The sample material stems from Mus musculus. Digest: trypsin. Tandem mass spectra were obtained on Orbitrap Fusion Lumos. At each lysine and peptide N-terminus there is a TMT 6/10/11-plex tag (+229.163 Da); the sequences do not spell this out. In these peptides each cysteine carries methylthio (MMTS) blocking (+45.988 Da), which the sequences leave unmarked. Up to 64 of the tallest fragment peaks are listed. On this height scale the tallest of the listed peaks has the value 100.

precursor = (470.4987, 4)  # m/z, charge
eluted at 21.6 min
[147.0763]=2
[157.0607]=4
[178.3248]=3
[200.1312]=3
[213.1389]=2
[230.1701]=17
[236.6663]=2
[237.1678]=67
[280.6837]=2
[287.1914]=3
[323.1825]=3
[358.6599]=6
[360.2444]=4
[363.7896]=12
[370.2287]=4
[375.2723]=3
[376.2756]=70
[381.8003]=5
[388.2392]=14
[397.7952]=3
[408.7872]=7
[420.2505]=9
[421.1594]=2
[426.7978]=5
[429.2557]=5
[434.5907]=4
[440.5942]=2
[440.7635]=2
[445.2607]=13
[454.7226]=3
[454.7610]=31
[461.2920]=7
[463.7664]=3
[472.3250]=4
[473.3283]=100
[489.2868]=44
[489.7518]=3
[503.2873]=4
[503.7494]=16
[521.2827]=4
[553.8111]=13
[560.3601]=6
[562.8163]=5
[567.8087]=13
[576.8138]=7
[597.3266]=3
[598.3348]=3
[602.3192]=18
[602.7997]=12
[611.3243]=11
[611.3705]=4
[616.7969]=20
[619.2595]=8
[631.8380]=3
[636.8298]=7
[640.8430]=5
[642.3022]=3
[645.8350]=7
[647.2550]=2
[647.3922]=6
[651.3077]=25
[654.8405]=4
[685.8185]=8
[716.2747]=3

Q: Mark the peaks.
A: 376.2756 [y1]; 473.3283 [y2]; 237.1678 [y2²⁺]; 560.3601 [y3]; 280.6837 [y3²⁺]; 647.3922 [y4]; 287.1914 [b1]; 388.2392 [b2]; 489.2868 [b3]; 420.2505 [b6²⁺]; 503.7494 [b7²⁺]; 616.7969 [b9²⁺]; 598.3348 [y9-H3PO4²⁺]; 370.2287 [b2-H2O]; 454.7610 [b7-H3PO4²⁺]; 503.2873 [b8-H3PO4²⁺]; 567.8087 [b9-H3PO4²⁺]; 611.3243 [b10-H3PO4²⁺]; 651.3077 [b10-H2O²⁺]; 654.8405 [b11-H3PO4²⁺]; 360.2444 [a2]; 461.2920 [a3]; 421.1594 [internal PRS(ph)]; 647.2550 [internal PRS(ph)PE]; 230.1701 [tag ion]

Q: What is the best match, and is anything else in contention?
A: GTTPPRS(ph)PESSPK
Estimated probability: 0.99
Other contenders: none close

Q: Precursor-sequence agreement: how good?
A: Calc. m/z 470.4986, error +0.2 ppm.

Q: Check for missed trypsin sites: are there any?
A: The number of missed sites is 1: after R6.

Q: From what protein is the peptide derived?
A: Junctophilin-1 (Jph1, Q9ET80), residues 459 to 471.

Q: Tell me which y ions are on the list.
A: y1, y2, y3 and y4.